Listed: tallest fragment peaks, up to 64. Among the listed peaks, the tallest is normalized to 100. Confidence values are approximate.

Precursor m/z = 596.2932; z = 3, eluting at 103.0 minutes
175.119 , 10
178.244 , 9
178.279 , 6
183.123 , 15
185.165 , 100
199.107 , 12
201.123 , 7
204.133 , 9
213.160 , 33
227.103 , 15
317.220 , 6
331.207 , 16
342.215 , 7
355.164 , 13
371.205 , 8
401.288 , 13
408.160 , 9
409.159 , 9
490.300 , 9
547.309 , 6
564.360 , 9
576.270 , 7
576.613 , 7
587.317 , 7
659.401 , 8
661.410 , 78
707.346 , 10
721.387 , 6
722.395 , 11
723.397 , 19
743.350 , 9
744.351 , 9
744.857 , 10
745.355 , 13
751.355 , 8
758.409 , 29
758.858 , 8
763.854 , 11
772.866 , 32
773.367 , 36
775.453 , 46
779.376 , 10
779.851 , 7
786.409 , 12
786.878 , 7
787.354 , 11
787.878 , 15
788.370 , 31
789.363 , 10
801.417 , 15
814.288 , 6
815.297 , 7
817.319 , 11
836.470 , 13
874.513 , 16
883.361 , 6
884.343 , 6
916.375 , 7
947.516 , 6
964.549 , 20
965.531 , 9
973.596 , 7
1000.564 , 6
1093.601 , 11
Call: VLSGEFQVVNPYLLR + an iron(III) ion in place of three protons (+52.911 Da) (site open) [good, 90%]
Neutral mass: 1785.858 Da
Explained peaks: 175.12 [y1], 401.29 [y3], 564.36 [y4], 661.41 [y5], 331.21 [y5^2], 775.45 [y6], 874.51 [y7], 973.60 [y8], 744.35 [y12^2], 787.88 [y13^2], 213.16 [b2], 814.29 [b7], 758.41 [y6-NH3], 185.17 [a2], 201.12 [LS internal], 744.86 [y12^2 M+1], 745.36 [y12^2 M+2]

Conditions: Experimental condition: organism: Saccharomyces cerevisiae. The proteins had been digested by trypsin. The method of fragmentation was HCD.